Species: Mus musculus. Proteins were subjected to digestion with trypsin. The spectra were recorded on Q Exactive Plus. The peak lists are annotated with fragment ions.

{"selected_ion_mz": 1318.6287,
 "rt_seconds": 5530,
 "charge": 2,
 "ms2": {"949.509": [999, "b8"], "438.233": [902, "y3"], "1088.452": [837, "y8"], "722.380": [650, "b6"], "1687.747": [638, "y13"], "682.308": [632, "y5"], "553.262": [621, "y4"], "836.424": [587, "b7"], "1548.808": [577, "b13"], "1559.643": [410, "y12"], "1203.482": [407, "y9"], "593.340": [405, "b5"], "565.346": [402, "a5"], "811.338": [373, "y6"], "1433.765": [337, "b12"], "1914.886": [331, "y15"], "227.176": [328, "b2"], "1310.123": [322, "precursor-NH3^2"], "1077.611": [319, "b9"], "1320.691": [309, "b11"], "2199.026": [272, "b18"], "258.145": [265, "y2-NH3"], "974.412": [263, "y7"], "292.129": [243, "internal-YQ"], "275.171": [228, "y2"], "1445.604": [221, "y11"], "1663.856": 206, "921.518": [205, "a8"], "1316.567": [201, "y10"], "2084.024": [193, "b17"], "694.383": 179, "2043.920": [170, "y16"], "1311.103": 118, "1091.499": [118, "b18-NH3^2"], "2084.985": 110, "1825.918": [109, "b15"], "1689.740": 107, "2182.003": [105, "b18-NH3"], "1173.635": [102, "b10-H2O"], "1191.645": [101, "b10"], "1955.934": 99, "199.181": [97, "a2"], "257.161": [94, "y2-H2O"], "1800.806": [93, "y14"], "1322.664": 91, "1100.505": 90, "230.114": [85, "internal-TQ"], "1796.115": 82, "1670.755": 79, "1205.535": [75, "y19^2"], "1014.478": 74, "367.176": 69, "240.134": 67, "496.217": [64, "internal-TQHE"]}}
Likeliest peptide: LLTQHENIKNEIDNYEEDYQK, probability 0.99
PTMs: none
Molecular formula: C114H174N30O42
Intensity explained: 91%
Backbone bonds with an ion: 16 of 20
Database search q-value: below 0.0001
From protein: Spectrin beta chain, non-erythrocytic 1 (Sptbn1, Q62261)
Protein's organism: Mus musculus
Order taken from the database: T3-H5, Q20-K21